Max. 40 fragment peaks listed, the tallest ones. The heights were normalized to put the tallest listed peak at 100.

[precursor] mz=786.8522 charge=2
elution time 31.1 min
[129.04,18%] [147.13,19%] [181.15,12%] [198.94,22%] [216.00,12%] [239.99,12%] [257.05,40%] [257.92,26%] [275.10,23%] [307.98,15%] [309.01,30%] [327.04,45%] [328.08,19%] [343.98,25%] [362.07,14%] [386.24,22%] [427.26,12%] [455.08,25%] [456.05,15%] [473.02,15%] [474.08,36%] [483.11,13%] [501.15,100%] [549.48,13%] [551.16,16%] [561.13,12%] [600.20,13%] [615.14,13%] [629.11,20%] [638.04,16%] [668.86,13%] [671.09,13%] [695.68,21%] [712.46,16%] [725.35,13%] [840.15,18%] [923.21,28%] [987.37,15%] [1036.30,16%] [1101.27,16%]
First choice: ESQQLM(+15.99)DSHPEQK, 0.99
Molecular formula: C63H101N19O26S; Monoisotopic mass: 1571.6886 Da; Precursor error: +0.8 ppm; Backbone bonds with an ion: 8 of 12; From protein: Spectrin beta chain, erythrocytic (SPTB, P11277); Protein positions: 1017-1029; Taxon: Homo sapiens; Neutral mass: 1571.690 Da; Order taken from the database: E1-Q4, P10-E11
Peak labels: y1-H2O = 129.04, y1 = 147.13, b2-H2O = 198.94, y2-H2O = 257.05, y2 = 275.10, b3-H2O = 327.04, b4-H2O = 455.08, b4 = 473.02, y4-H2O = 483.11, y4 = 501.15, y5 = 638.04, y6 = 725.35, y7 = 840.15, y8 = 987.37

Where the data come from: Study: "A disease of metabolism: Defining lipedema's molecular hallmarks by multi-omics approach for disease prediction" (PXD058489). The sample was prepared from Homo sapiens. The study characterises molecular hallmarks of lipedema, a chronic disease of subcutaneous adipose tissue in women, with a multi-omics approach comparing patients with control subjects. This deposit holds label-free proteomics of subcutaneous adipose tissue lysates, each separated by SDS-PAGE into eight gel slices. Enzyme: trypsin. The mass spectrometer was Orbitrap Fusion Lumos. Fragment masses are of low resolution, good to about 0.5 m/z.